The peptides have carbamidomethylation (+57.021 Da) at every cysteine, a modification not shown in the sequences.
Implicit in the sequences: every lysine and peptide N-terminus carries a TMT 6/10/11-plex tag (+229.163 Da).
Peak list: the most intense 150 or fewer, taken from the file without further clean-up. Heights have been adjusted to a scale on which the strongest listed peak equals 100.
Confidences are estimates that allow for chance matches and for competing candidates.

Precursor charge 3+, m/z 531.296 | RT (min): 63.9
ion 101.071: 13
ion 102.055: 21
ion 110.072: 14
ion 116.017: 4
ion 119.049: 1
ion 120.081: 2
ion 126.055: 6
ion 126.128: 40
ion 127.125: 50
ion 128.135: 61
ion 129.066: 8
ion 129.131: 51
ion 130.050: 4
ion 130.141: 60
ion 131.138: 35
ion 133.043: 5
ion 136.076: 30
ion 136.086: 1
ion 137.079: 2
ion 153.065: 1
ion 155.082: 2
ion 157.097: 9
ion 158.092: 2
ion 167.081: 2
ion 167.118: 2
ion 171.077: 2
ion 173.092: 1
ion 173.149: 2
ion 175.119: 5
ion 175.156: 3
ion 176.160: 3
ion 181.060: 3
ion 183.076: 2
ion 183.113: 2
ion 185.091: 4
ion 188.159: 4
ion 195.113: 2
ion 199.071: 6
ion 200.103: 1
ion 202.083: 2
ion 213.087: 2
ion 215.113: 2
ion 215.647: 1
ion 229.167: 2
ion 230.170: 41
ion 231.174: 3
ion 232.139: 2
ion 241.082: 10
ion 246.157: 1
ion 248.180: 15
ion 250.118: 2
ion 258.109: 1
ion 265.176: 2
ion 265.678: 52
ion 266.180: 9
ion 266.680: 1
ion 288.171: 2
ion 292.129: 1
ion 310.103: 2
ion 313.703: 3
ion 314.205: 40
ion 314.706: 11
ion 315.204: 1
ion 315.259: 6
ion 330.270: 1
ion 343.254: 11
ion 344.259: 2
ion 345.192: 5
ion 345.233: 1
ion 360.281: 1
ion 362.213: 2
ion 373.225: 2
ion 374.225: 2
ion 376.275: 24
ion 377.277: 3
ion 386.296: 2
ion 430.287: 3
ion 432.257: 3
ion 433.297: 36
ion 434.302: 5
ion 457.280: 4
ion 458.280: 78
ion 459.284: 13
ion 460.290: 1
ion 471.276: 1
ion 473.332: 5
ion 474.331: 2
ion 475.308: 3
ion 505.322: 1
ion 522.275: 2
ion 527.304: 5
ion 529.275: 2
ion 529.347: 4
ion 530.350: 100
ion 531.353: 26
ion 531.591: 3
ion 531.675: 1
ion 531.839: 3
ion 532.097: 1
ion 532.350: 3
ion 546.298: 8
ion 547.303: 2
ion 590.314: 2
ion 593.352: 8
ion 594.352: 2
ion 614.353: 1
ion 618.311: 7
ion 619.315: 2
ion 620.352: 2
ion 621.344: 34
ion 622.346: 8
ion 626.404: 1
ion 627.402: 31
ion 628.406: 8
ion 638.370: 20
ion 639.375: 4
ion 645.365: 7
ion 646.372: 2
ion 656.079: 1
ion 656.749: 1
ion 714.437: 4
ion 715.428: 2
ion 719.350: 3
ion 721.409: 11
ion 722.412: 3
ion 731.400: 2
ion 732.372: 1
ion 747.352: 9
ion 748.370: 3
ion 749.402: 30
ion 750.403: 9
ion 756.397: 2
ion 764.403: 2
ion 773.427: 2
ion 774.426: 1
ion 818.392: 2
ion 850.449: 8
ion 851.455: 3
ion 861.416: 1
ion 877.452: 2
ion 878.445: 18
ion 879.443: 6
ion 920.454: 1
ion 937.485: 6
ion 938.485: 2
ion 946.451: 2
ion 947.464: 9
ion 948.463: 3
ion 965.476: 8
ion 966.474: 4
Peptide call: LDYQESPPGK - 99%
Mods: only the fixed ones
Chemical formula: C66[13C]8H116N14[15N]2O22
Calculated mass: 1590.8659 Da
Matched intensity: 70%
Backbone bonds with an ion: 9 of 9
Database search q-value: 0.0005
Source protein: Inter-alpha-trypsin inhibitor heavy chain H4 (ITIH4, Q3T052)
Precursor neutral mass: 1590.866 Da
Peak annotations:
101.071: imm. Q
102.055: imm. E
126.128: reporter
127.125: reporter
128.135: reporter
129.131: reporter
130.141: reporter
131.138: reporter
136.076: imm. Y
137.079: imm. Y isotope
155.082: int PG
157.097: int SP-CO
167.081: int SP-H2O
167.118: int PP-CO
185.091: int SP
195.113: int PP
230.170: tag ion
231.174: tag ion isotope
258.109: int QE
265.678: y3++
266.180: y3++ isotope
266.680: y3++ 2nd isotope
292.129: int YQ
314.205: y4++
314.706: y4++ isotope
315.204: y4++ 2nd isotope
315.259: a1
343.254: b1
344.259: b1 isotope
376.275: y1
377.277: y1 isotope
430.287: a2
433.297: y2
434.302: y2 isotope
458.280: b2
459.284: b2 isotope
460.290: b2 2nd isotope
593.352: a3
594.352: a3 isotope
621.344: b3
622.346: b3 isotope
627.402: y4
628.406: y4 isotope
714.437: y5
721.409: a4
722.412: a4 isotope
732.372: b4-NH3
749.402: b4
750.403: b4 isotope
850.449: a5
851.455: a5 isotope
861.416: b5-NH3
878.445: b5
879.443: b5 isotope
937.485: a6
938.485: a6 isotope
947.464: b6-H2O
948.463: b6-H2O isotope
965.476: b6
966.474: b6 isotope

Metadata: Organism: Bos taurus. Sample details: material: serum. Enzyme: trypsin. MS used: Q Exactive.